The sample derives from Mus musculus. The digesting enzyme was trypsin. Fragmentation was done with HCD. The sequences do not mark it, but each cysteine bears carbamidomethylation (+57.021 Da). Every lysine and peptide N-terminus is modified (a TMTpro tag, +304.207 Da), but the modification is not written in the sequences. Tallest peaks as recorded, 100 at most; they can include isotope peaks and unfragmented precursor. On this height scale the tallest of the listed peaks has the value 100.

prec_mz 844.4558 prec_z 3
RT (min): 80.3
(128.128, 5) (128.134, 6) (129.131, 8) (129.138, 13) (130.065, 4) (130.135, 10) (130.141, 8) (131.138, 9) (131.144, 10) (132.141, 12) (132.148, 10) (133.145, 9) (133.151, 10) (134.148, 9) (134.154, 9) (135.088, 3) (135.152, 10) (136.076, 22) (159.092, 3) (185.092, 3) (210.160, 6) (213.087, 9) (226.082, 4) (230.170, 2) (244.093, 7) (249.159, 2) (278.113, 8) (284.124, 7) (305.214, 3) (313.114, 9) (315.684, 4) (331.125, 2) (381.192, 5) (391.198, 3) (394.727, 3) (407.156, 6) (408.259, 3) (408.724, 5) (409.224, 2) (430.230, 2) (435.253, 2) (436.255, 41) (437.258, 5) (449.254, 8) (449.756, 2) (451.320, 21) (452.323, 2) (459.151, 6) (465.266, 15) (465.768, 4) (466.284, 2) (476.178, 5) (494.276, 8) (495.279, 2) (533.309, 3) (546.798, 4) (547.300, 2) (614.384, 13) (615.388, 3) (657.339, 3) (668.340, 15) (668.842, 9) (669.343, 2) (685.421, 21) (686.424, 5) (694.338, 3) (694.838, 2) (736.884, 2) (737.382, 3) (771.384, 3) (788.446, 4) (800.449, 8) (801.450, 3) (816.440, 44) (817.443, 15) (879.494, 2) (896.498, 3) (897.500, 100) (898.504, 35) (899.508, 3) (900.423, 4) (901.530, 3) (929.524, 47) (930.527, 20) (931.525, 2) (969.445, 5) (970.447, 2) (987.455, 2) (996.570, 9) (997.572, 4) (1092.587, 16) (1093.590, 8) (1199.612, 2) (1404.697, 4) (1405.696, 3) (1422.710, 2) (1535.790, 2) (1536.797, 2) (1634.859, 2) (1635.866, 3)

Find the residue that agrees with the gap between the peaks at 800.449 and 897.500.
Peak-to-peak difference 97.051; matches proline (P), residue mass 97.053.

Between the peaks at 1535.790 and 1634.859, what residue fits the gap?
Gap of 99.069 observed, consistent with residue mass 99.068 for valine (V).

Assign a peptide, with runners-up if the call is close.
#1 MPPWIYNESLVPDAYK - 0.99

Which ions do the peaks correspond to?
* 451.320 = y1
* 614.384 = y2
* 685.421 = y3
* 800.449 = y4
* 897.500 = y5
* 449.254 = y5 2+
* 996.570 = y6
* 436.255 = b1
* 533.309 = b2
* 816.440 = b4
* 929.524 = b5
* 1092.587 = b6
* 1422.710 = b9
* 1535.790 = b10
* 1634.859 = b11
* 879.494 = y5-H2O
* 1404.697 = b9-H2O
* 408.259 = a1
* 788.446 = a4
* 901.530 = a5
* 185.092 = int(PD-CO)
* 213.087 = int(PD)
* 226.082 = int(NE-H2O)
* 244.093 = int(NE)
* 278.113 = int(YN)
* 284.124 = int(PDA)
* 313.114 = int(NES-H2O)
* 331.125 = int(NES)
* 381.192 = int(PPW)
* 391.198 = int(IYN)
* 407.156 = int(YNE)
* 494.276 = int(PPWI)
* 657.339 = int(PPWIY)
* 771.384 = int(PPWIYN)
* 136.076 = imm Y
* 159.092 = imm W
* 305.214 = cleaved tag
* 128.128 = reporter ion
* 128.134 = reporter ion
* 129.131 = reporter ion
* 129.138 = reporter ion
* 130.135 = reporter ion
* 130.141 = reporter ion
* 131.138 = reporter ion
* 131.144 = reporter ion
* 132.141 = reporter ion
* 132.148 = reporter ion
* 133.145 = reporter ion
* 133.151 = reporter ion
* 134.148 = reporter ion
* 134.154 = reporter ion
* 135.152 = reporter ion
* 437.258 = b1 13C
* 449.756 = y5 2+ 13C
* 452.323 = y1 13C
* 495.279 = int(PPWI) 13C
* 615.388 = y2 13C
* 686.424 = y3 13C
* 801.450 = y4 13C
* 817.443 = b4 13C
* 898.504 = y5 13C
* 899.508 = y5 13C2
* 930.527 = b5 13C
* 931.525 = b5 13C2
* 997.572 = y6 13C
* 1093.590 = b6 13C
* 1405.696 = b9-H2O 13C
* 1536.797 = b10 13C
* 1635.866 = b11 13C

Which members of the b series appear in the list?
b1, b2, b4, b5, b6, b9, b10 and b11.

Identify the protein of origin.
Synergin gamma (Synrg, Q5SV85), residues 287 to 302.

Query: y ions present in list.
y1, y2, y3, y4, y5 and y6.